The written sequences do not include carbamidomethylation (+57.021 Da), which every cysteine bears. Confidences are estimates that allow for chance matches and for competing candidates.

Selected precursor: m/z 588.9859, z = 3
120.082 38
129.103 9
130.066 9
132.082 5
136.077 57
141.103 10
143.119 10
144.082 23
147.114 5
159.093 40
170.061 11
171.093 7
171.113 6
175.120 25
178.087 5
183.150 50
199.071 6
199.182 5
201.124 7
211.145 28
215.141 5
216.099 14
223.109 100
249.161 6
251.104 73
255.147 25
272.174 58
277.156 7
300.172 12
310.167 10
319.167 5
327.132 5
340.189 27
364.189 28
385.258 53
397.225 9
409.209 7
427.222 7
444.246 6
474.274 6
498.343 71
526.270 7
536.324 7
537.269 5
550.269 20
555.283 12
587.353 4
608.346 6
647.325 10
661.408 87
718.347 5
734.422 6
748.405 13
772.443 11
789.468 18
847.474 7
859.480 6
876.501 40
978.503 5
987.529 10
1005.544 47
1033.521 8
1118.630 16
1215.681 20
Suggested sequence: SYIWPIESQYLLPR
Assignment confidence: 0.99
Also possible: n/a
Mods: none | Elemental formula: C85H125N19O22 | Precursor error: +6.3 ppm | Matched intensity: 80% | Bond coverage: 12 of 13 | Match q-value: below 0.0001 | Precursor neutral mass: 1763.936 Da
What each peak is:
175.12  y1
272.17  y2
385.26  y3
498.34  y4
661.41  y5
789.47  y6
876.50  y7
1005.54  y8
1118.63  y9
1215.68  y10
608.35  y10^2
251.10  b2
364.19  b3
550.27  b4
647.33  b5
255.15  y2-17
772.44  y6-17
859.48  y7-17
987.53  y8-18
223.11  a2
183.15  int. PI-28
211.15  int. PI
216.10  int. SQ
249.16  int. YI-28
277.16  int. YI
300.17  int. IW
340.19  int. PIE
397.23  int. IWP
427.22  int. PIES
526.27  int. WPIE
555.28  int. PIESQ
718.35  int. PIESQY
136.08  Y immonium
159.09  W immonium

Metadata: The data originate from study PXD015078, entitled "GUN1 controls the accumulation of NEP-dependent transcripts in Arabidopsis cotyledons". Species of origin: Arabidopsis thaliana. Soluble protein extracts from 6-day-old seedlings grown on plates with or without the plastid translation inhibitor lincomycin were analysed by DDA proteomics to find chloroplast transit peptide fragments. Wild type and gun1 mutants were compared; the runs here are wild type (Col-0) only. The sample: strain: Col-0; genotype: wild type; material: seedlings (cotyledons); treatment: lincomycin; time: 6 days after sowing; extract: soluble protein fraction. Enzyme: trypsin. The data come from Q Exactive.